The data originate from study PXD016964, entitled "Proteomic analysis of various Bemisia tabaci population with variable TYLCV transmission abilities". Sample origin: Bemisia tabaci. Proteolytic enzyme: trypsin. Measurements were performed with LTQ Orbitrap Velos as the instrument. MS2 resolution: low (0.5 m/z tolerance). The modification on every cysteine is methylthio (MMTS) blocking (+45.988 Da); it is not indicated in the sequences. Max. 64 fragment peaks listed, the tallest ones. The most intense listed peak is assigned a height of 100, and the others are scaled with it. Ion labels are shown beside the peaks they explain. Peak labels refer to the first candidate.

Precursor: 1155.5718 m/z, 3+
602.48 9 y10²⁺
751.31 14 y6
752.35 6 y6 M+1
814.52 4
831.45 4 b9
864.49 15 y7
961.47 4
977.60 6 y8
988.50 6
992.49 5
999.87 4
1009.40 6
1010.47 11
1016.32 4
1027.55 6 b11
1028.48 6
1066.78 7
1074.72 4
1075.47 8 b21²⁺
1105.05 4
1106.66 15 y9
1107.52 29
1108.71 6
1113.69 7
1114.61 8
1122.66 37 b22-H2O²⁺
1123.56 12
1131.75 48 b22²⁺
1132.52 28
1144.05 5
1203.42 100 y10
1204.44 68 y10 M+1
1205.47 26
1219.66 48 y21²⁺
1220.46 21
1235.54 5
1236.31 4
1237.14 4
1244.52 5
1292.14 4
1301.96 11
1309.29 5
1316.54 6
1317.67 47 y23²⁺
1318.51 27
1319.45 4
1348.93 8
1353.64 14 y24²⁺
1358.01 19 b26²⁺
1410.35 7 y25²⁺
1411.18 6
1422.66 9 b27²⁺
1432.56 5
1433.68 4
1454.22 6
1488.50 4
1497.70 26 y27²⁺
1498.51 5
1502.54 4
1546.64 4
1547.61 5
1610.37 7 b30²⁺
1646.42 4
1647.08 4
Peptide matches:
#1 LATSVSSNAPVPKPPVEEDDDIPELIENFDAR | 90%
Modified residues: none
Elemental formula: C151H238N38O55
Theoretical neutral mass: 3463.6995 Da
Precursor error: -1.7 ppm
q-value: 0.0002
Protein: Transcription factor BTF3 (A0A4Y5T679)
Taxon: Bemisia tabaci
Measured neutral mass: 3463.694 Da